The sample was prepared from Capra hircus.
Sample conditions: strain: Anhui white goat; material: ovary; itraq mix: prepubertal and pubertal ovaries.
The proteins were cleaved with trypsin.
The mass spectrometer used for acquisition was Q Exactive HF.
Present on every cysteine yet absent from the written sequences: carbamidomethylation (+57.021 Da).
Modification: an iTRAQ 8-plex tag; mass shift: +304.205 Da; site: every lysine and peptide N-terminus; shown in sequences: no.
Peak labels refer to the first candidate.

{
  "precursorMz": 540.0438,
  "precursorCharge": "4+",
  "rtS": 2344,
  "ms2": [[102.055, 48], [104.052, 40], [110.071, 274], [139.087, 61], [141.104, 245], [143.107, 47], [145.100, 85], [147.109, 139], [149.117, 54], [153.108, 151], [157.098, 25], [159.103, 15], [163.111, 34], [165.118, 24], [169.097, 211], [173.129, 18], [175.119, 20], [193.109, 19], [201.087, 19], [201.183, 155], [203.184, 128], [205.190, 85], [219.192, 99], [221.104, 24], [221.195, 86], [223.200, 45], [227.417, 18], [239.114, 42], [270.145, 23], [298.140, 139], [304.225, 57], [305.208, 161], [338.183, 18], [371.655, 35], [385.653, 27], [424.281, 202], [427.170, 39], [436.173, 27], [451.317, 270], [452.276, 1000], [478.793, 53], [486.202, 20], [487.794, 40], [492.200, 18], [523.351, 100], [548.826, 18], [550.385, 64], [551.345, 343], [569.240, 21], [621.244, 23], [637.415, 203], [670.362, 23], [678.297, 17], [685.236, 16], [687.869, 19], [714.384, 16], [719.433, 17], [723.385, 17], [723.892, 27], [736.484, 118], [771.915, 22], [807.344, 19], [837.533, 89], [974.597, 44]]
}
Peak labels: 102.055: imm(E) | 104.052: imm(M) | 110.071: imm(H) | 169.097: internal-PA | 201.087: internal-AE | 221.104: internal-HT-H2O | 239.114: internal-HT | 298.140: internal-PAE | 338.183: internal-HTV | 424.281: a1 | 427.170: internal-GMHT | 451.317: y1 | 452.276: b1 | 478.793: y6-H2O++ | 487.794: y6++ | 523.351: a2 | 550.385: y2 | 551.345: b2 | 637.415: y3 | 719.433: b4 | 736.484: y4 | 837.533: y5 | 974.597: y6
Top candidate: FVPAEM(ox)GMHTVSVK (prob. 65%) / FVPAEMGM(ox)HTVSVK (prob. 30%)
Localization is not certain.
Protein: Filamin A (FLNA, A0A452E7C9)
Protein's organism: Capra hircus
Precursor neutral mass: 2156.146 Da